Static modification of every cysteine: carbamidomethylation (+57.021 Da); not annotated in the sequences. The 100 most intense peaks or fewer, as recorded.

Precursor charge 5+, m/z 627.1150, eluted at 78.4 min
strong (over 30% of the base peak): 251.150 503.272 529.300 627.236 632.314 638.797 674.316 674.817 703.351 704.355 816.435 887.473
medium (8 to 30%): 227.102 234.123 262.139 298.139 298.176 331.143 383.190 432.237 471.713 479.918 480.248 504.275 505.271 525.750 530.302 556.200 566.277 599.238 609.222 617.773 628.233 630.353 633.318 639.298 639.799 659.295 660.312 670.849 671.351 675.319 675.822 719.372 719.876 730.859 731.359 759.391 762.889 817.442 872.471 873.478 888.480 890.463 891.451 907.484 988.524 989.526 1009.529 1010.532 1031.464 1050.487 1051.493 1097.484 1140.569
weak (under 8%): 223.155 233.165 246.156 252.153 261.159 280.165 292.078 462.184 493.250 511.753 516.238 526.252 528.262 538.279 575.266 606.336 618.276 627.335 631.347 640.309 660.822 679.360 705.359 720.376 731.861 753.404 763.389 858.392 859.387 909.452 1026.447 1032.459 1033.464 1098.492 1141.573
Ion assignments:
y2: 262.139
y5: 529.300
y7: 759.391
y8: 872.471
y9: 1009.529
y9^2: 505.271
y10: 1140.569
y12^2: 670.849
y13^2: 719.372
y13^3: 479.918
y14^2: 762.889
b2: 251.150
b4: 493.250
b5: 606.336
b6: 753.404
b7: 890.463
b8: 1050.487
b8^2: 525.750
b9^3: 383.190
b10^2: 638.797
b11^2: 674.316
b12^2: 730.859
a2: 223.155
int PE: 227.102
int LF-CO: 233.165
int LF: 261.159
int PSL-H2O: 280.165
int PEA: 298.139
int PSL: 298.176
int PSLMH: 566.277
int PSLMHL: 679.360
b2 13C: 252.153
y13^3 13C: 480.248
b8^2 13C: 526.252
y5 13C: 530.302
b10^2 13C: 639.298
b10^2 13C2: 639.799
y12^2 13C: 671.351
b11^2 13C: 674.817
b11^2 13C2: 675.319
b11^2 13C3: 675.822
y13^2 13C: 719.876
y13^2 13C2: 720.376
b12^2 13C: 731.359
b12^2 13C2: 731.861
y14^2 13C: 763.389
y8 13C: 873.478
y9 13C: 1010.532
b8 13C: 1051.493
y10 13C: 1141.573
Leading candidate: LHNQLFHCPEALFSPSLMHLETPGIDK
Probability correct: 99%
Error: +0.6 ppm; Share of listed intensity explained: 49%; Bond coverage: 19 of 26; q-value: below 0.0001; Residues whose order the peaks leave open: L1-H2, N3-Q4, S16-L17, E21-T22, P23-I25, D26-K27

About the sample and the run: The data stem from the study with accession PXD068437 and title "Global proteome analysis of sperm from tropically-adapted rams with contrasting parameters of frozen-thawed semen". Sample from Ovis aries. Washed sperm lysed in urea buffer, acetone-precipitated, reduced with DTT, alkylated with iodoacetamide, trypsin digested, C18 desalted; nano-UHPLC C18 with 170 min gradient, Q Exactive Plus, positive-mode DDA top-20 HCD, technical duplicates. The digesting enzyme was trypsin. These spectra were measured on Q Exactive Plus.